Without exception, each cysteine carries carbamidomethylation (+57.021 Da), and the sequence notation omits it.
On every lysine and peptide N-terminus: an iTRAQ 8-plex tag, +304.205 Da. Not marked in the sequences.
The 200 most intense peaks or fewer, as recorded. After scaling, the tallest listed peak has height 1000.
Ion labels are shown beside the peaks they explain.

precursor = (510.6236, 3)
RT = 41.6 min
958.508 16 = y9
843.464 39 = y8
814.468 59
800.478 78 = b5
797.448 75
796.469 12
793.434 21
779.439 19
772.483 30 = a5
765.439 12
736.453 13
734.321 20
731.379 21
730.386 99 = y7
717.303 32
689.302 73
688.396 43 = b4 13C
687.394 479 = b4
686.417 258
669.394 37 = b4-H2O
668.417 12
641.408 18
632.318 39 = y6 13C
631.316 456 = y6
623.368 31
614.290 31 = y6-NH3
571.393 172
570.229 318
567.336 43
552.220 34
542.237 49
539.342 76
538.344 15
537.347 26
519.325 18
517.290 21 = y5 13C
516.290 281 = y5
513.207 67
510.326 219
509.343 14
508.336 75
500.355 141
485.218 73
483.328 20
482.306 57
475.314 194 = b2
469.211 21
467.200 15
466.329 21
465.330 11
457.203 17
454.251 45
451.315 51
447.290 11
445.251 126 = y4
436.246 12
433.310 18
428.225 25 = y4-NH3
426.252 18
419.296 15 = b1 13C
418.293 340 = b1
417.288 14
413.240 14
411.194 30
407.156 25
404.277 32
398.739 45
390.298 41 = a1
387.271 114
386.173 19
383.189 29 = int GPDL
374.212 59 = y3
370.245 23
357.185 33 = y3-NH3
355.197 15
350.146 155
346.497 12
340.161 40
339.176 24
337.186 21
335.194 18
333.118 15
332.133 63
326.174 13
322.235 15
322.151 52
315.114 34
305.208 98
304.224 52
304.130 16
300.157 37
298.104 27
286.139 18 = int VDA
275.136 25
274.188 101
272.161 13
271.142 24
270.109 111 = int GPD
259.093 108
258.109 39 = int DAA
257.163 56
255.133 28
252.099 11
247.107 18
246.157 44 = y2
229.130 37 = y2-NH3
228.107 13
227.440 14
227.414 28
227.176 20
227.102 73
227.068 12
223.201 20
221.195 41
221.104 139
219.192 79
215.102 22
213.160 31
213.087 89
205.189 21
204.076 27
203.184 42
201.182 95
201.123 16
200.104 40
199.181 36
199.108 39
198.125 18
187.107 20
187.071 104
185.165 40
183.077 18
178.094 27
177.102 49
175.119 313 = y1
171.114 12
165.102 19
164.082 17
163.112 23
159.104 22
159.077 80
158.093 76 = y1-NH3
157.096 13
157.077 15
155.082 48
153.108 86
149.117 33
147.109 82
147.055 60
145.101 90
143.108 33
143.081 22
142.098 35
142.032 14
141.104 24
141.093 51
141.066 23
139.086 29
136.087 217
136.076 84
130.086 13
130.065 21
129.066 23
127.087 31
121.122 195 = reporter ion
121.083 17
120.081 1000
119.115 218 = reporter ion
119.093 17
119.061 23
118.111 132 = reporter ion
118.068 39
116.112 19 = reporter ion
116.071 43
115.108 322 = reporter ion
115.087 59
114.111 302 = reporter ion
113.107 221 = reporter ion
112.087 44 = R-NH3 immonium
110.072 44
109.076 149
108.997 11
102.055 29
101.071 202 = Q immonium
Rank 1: LGPDLVDAAQAR [0.99]
Molecular formula: C59[13C]7H112N19[15N]O21
Calculated monoisotopic mass: 1528.8516 Da
Backbone bonds with an ion: 11 of 11
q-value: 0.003
Measured neutral mass: 1528.849 Da

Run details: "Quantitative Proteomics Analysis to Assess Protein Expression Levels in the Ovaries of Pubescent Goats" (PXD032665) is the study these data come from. The biological source of the sample is Capra hircus. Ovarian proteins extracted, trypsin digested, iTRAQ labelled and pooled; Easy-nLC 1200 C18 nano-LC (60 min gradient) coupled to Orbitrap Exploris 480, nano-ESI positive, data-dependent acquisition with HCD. Sample conditions: strain: Anhui white goat; material: ovary; itraq mix: prepubertal and pubertal ovaries. The protein sample was treated with trypsin for digestion.